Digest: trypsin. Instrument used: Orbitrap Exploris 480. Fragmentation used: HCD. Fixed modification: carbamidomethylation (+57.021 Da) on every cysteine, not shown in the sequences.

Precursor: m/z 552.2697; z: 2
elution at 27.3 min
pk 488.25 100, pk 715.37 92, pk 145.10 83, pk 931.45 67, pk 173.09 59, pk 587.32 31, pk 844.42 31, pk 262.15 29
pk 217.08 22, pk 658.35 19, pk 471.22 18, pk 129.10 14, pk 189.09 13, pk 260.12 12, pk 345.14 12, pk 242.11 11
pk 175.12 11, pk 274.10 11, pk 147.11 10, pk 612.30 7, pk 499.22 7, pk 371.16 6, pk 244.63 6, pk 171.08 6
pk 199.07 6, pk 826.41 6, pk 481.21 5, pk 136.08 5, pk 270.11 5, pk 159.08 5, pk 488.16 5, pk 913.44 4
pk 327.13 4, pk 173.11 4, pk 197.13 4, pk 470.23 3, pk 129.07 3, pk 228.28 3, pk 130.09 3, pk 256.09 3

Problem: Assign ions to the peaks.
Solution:
- 488.25: y4
- 715.37: y7
- 145.10: a2
- 931.45: y9
- 173.09: b2
- 587.32: y5
- 844.42: y8
- 262.15: y2
- 217.08: int. SE
- 658.35: y6
- 471.22: y4-NH3
- 189.09: int. SE-CO
- 260.12: b3
- 345.14: int. ASEG
- 242.11: b3-H2O
- 175.12: y1
- 274.10: int. SEG
- 499.22: b6-H2O
- 371.16: b4-H2O
- 199.07: int. SE-H2O
- 826.41: y8-H2O
- 159.08: int. AS
- 913.44: y9-H2O
- 197.13: int. VP
- 470.23: y4-H2O
- 129.07: int. GA
- 256.09: int. SEG-H2O

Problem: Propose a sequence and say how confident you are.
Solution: TASEGAVPESR (confidence 99%)

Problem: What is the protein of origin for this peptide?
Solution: Rap-GAP domain-containing protein (A0A8R2M2V0), residues 1488 to 1498; number of other genes with the same peptide: 3.

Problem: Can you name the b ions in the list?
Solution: b2 and b3.